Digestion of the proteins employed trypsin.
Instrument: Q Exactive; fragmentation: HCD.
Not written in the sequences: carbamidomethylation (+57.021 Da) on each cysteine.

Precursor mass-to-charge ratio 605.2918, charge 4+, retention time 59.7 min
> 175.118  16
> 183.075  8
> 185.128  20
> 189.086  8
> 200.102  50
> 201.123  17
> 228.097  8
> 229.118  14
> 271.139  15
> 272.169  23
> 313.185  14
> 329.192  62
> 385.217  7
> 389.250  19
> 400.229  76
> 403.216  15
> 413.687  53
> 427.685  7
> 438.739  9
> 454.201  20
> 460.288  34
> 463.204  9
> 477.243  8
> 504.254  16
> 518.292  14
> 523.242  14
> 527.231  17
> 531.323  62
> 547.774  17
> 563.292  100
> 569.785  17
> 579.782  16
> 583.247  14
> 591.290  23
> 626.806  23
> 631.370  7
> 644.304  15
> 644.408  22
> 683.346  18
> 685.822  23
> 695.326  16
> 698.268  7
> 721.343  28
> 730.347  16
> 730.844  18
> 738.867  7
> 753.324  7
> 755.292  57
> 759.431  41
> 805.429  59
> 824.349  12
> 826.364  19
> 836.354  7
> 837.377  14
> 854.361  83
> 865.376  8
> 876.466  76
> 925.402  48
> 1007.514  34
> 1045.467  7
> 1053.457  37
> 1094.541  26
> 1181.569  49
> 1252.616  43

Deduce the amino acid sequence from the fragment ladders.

Precursor at m/z 605.2918 and 4+, hence neutral mass 2417.138 Da.

y ladder from the C-terminus, baseline water + proton = 19.018:
y1 175.118: +156.100 = R
y2 272.169: +97.051 = P
y3 329.192: +57.023 = G
y4 400.229: +71.037 = A
y5 563.292: +163.063 = Y
y 805.429: +242.137 = a gap that could be E + L/I, or K + N
y 876.466: +71.037 = A
y 1007.514: +131.048 = M
y 1094.541: +87.027 = S
y 1181.569: +87.028 = S
y 1252.616: +71.047 = A
Subtract the last y ion from the whole peptide (MH+): 1165.53 = a gap, not read here

Reading from the N-terminal end, the b series starts at a proton (1.007):
b2 189.086: +188.079 = a gap that could be G + M, or S + T
b 454.201: +265.115 = a gap that could be H + Q
b 583.247: +129.046 = E
b 698.268: +115.021 = D
b 755.292: +57.024 = G
b 854.361: +99.069 = V
b 925.402: +71.041 = A
b 1053.457: +128.055 = Q

From b 1053.457, y 1252.616 and the neutral mass: 113.08 = L/I

Reading, N- to C-terminus: (188.079 Da)(265.115 Da)EDGVAQLASSMA(242.137 Da)YAGPR (unresolved stretches are given as masses). L stands for leucine or isoleucine, which have the same mass.

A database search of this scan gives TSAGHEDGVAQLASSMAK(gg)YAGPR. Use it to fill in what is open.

TS weighs 188.080, for the gap of 188.079.
AGH weighs 265.117, for the gap of 265.115.
K(gg) weighs 242.138, for the gap of 242.137.
The peptide's calculated mass is 2417.139 Da.

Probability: 99%
Interpreted peaks:
175.12 → y1
185.13 → internal LA
189.09 → b2
200.10 → internal AQ
272.17 → y2
313.19 → internal AQL
329.19 → y3
400.23 → y4
403.22 → y6^2
427.69 → b9^2
438.74 → y7^2
454.20 → b5
463.20 → b10^2
477.24 → internal AK(gg)Y
504.25 → y8^2
527.23 → b11^2
547.77 → y9^2
563.29 → y5
583.25 → b6
591.29 → y10^2
626.81 → y11^2
683.35 → y12^2
698.27 → b7
738.87 → y13-17^2
755.29 → b8
805.43 → y6
826.36 → a9
836.35 → b9-18
854.36 → b9
876.47 → y7
925.40 → b10
1007.51 → y8
1045.47 → b20^2
1053.46 → b11
1094.54 → y9
1181.57 → y10
1252.62 → y11